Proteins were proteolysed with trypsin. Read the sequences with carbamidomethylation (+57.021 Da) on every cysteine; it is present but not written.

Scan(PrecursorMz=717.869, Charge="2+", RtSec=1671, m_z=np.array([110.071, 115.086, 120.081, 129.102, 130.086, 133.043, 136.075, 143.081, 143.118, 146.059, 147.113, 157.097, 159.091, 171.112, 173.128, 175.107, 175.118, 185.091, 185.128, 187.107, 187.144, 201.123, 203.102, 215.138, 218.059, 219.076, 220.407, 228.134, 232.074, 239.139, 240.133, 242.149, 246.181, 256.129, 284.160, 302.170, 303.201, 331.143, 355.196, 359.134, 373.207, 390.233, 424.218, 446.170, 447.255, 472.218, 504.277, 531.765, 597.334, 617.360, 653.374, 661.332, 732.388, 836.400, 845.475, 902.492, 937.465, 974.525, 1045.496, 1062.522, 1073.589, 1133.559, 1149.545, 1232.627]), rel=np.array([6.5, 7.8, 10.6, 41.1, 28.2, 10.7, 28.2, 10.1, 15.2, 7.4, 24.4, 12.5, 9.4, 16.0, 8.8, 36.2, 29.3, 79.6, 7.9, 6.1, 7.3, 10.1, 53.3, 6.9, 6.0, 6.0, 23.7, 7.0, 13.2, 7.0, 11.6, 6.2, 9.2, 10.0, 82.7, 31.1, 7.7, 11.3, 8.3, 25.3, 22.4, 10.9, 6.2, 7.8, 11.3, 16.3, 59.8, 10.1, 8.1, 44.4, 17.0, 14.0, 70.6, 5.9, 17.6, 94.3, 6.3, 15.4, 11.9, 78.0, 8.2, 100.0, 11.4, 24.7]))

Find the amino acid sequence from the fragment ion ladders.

The precursor, m/z 717.869 with charge state 2+, has neutral mass 1433.723 Da.

y-ion series, C-terminus onward, starting at 19.018 (water plus a proton):
y1 147.113: +128.095 = K
y2 246.181: +99.068 = V
y3 303.201: +57.020 = G
y4 390.233: +87.032 = S
y5 447.255: +57.022 = G
y6 504.277: +57.022 = G
y7 617.360: +113.083 = L/I
y8 732.388: +115.028 = D
y9 845.475: +113.087 = L/I
y10 902.492: +57.017 = G
y11 1062.522: +160.030 = C(+57.02)
y12 1133.559: +71.037 = A
y13 1232.627: +99.068 = V
Last y ion to MH+: 202.10 = a gap consistent with T + T

In the b series, reading runs from the N-terminus and begins at a proton (1.007):
b2 203.102: +202.095 = a gap that may be A + M, or T + T (this step gives no order)
b3 302.170: +99.068 = V
b4 373.207: +71.037 = A
b? 1045.496: +672.289 = an open gap

Partial sequence: [202.095]VACGLDLGGSGVK. Any L could be I.

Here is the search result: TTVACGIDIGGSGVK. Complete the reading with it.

202.095 = TT (calculated 202.095)
The peptide's calculated mass is 1433.718 Da.

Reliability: 0.99
Matched peaks:
y12	1133.559
y10	902.492
b3-H2O	284.160
b2-H2O	185.091
y11	1062.522
y8	732.388
y6	504.277
b2	203.102
y7	617.360
y1-H2O	129.102
a2	175.107
b3	302.170
y1-NH3	130.086
y13	1232.627
y1	147.113
b4	373.207
y9	845.475
internal-VA	171.112
internal-VA-CO	143.118
internal-AC	232.074
internal-GV	157.097
b11	1045.496
internal-VAC	331.143
y5	447.255
y4	390.233
Imm-C(cam)	133.043
internal-TV	201.123
y11++	531.765
y2	246.181
internal-TV-CO	173.128
b4-H2O	355.196
internal-CGID	446.170
y3	303.201
internal-IGG	228.134
internal-CG	218.059